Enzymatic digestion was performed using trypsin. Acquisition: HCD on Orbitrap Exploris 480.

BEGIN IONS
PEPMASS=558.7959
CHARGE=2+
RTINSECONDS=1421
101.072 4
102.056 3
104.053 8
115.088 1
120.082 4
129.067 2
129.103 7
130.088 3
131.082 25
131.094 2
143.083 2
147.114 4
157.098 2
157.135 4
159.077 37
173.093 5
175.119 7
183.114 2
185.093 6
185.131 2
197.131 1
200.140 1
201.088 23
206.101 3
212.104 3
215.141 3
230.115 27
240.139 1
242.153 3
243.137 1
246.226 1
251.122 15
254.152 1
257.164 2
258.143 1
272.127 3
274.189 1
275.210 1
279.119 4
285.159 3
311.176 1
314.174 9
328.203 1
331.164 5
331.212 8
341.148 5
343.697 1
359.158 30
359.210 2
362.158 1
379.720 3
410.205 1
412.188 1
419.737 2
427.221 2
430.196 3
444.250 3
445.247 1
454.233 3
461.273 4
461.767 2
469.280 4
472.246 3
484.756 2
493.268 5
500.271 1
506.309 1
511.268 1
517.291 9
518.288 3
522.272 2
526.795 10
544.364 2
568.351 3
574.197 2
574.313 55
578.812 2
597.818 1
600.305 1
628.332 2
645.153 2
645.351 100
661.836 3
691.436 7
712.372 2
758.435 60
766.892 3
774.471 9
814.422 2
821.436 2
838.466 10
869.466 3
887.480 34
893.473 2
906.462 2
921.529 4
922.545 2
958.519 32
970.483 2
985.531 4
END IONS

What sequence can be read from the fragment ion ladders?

A neutral mass of 1115.577 Da follows from the precursor at m/z 558.7959 with charge 2+.

y ladder from the C-terminus, baseline water + proton = 19.018:
y1 175.119: +156.101 = R
y2 274.189: +99.070 = V
y3 331.212: +57.023 = G
y4 517.291: +186.079 = W
y5 574.313: +57.022 = G
y6 645.351: +71.038 = A
y7 758.435: +113.084 = L/I
y8 887.480: +129.045 = E
y9 958.519: +71.039 = A
Gap from the last y ion to MH+: 158.07 = perhaps A + S, or G + T (order unknown)

The b ladder begins at 1.007 (a proton) and is read from the N-terminus:
b2 159.077: +158.070 = perhaps A + S, or G + T (order unknown)
b3 230.115: +71.038 = A
b4 359.158: +129.043 = E
b5 472.246: +113.088 = L/I
b? 600.305: +128.059 = perhaps Q, or A + G (order unknown)

Putting the steps together: [158.070 Da]AELAGWGVR. This is not a full sequence. L = Leu or Ile.

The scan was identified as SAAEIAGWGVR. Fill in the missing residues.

SA weighs 158.069, for the gap of 158.070.
Calculated mass 1115.572 Da; observed 1115.577 Da.

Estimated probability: 0.99
Explained peaks: y6+ (645.351), y7+ (758.435), y5+ (574.313), b2+ (159.077), y8+ (887.480), y9+ (958.519), b4+ (359.158), b3+ (230.115), a2+ (131.082), AE internal (201.088), y4+ (517.291), AEI internal (314.174), y3+ (331.212), GV-CO internal (129.103), y1+ (175.119), b4-H2O+ (341.148), AE-CO internal (173.093), a4+ (331.164), AG-CO internal (101.072), IA-CO internal (157.135), b3-H2O+ (212.104), AAE internal (272.127), y8-H2O+ (869.466), a5+ (444.250), y7++ (379.720), EI-CO internal (215.141), b5+ (472.246), E immonium (102.056), IAG internal (242.153), b5-H2O+ (454.233), y2-NH3+ (257.164), GV internal (157.098), AG internal (129.067), AA internal (143.083), IA internal (185.131), AA-CO internal (115.088), y2+ (274.189), b7+ (600.305), EI internal (243.137)